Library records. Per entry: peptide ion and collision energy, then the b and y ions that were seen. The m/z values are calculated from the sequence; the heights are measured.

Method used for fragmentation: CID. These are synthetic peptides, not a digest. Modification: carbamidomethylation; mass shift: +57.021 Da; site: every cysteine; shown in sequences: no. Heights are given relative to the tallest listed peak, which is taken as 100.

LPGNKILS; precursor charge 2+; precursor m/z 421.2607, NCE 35
211.1441	4	b2
219.1339	4	y2
312.1974	5	b6++
364.7187	100	y7++
368.7394	18	b7++
510.3035	3	b5
574.3559	2	y5
623.3875	9	b6
631.3774	16	y6
728.4301	11	y7
736.4716	8	b7

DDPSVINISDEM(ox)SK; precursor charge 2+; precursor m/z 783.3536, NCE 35
381.1802	2	y3
415.1460	2	b4
510.2228	3	y4
514.2144	10	b5
625.2498	10	y5
627.2985	25	b6
668.3267	100	y12++
712.2818	38	y6
725.8401	2	y13++
741.3414	6	b7
825.3658	11	y7
854.4254	25	b8
939.4088	43	y8
941.4575	6	b9
1052.4928	53	y9
1056.4844	2	b10
1151.5613	5	y10
1185.5270	2	b11
1238.5933	2	y11
1332.5624	2	b12

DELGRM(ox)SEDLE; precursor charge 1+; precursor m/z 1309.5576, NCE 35
571.2834	6	b5
805.3509	5	b7
934.3935	18	b8
952.4041	5	y8
1049.4204	100	b9
1065.4882	29	y9
1162.5045	11	b10
1194.5306	67	y10

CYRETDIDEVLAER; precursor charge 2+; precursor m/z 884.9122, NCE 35
324.1013	3	b2
375.1987	5	y3
416.2140	1	y7++
480.2024	8	b3
488.2827	8	y4
527.2189	4	b8++
580.7933	1	y10++
587.3511	25	y5
609.2449	6	b4
641.2744	4	b10++
645.3146	1	y11++
697.8165	4	b11++
710.2927	4	b5
716.3937	95	y6
723.3652	9	y12++
797.8563	5	b13++
804.8969	5	y13++
825.3196	100	b6
831.4207	20	y7
938.4036	6	b7
944.5048	94	y8
1053.4305	77	b8
1059.5317	6	y9
1160.5793	13	y10
1182.4731	18	b9
1281.5416	8	b10
1289.6219	14	y11
1394.6256	9	b11
1465.6627	3	b12
1594.7053	15	b13

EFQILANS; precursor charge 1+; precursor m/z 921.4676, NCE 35
404.2140	2	y4
405.1768	8	b3
517.2980	6	y5
518.2609	20	b4
631.3450	53	b5
645.3566	5	y6
702.3821	100	b6
816.4250	42	b7

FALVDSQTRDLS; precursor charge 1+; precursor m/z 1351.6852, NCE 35
490.2620	1	y4
591.3097	2	y5
719.3682	4	y6
806.4003	100	y7
921.4272	3	y8
1018.5316	9	b9
1133.5586	49	b10
1204.6168	2	y11
1246.6426	18	b11

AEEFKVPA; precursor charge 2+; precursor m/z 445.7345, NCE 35
187.1077	50	y2
201.0870	55	b2
286.1761	4	y3
330.1296	27	b3
345.6947	9	y6++
352.6843	6	b6++
401.2107	51	b7++
410.2160	12	y7++
414.2711	32	y4
477.1980	5	b4
561.3395	41	y5
605.2930	11	b5
690.3821	100	y6
704.3614	70	b6
801.4141	2	b7

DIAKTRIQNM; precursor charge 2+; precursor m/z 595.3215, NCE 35
229.1183	15	b2
264.1013	9	y2
265.1526	1	b5++
300.1554	5	b3
343.2032	2	b6++
392.1598	6	y3
399.7452	1	b7++
428.2504	9	b4
445.7475	43	y7++
463.7745	19	b8++
481.2660	84	y8++
505.2439	6	y4
520.7960	40	b9++
529.2980	44	b5
537.8080	80	y9++
661.3450	19	y5
685.3992	15	b6
762.3927	100	y6
798.4832	21	b7
890.4877	28	y7
926.5418	23	b8
961.5248	28	y8
1040.5847	2	b9

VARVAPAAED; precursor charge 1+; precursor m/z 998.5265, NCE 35
327.2139	6	b3
426.2823	3	b4
497.3195	10	b5
502.2144	20	y5
573.2515	5	y6
665.4093	4	b7
736.4464	14	b8
828.4210	8	y8
865.4890	100	b9
899.4581	2	y9

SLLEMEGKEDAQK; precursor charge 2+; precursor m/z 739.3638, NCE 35
275.1714	3	y2
314.2074	9	b3
346.2085	26	y3
443.2500	17	b4
452.7222	1	y8++
461.2354	18	y4
509.2497	1	b9++
518.2424	12	y9++
566.7632	2	b10++
574.2905	13	b5
582.7637	27	y10++
590.2780	32	y5
602.2817	4	b11++
639.3057	100	y11++
666.3110	2	b12++
695.8478	8	y12++
703.3331	12	b6
718.3730	13	y6
760.3546	3	b7
775.3945	73	y7
888.4495	8	b8
904.4371	55	y8
1017.4921	21	b9
1035.4775	72	y9
1132.5190	58	b10
1164.5201	36	y10
1203.5562	13	b11
1277.6042	15	y11
1331.6147	23	b12

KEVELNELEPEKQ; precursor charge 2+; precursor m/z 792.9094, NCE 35
258.1448	3	b2
275.1714	6	y2
357.2133	3	b3
404.2140	1	y3
486.2558	3	b4
501.2667	49	y4
599.3399	8	b5
630.3093	8	y5
713.3828	3	b6
719.8748	4	b12++
728.8619	7	y12++
743.3934	8	y6
842.4254	8	b7
872.4360	5	y7
955.5095	18	b8
986.4789	12	y8
1084.5521	100	b9
1099.5630	10	y9
1181.6049	2	b10
1228.6056	9	y10
1310.6475	20	b11
1327.6740	11	y11
1438.7424	9	b12
1456.7166	8	y12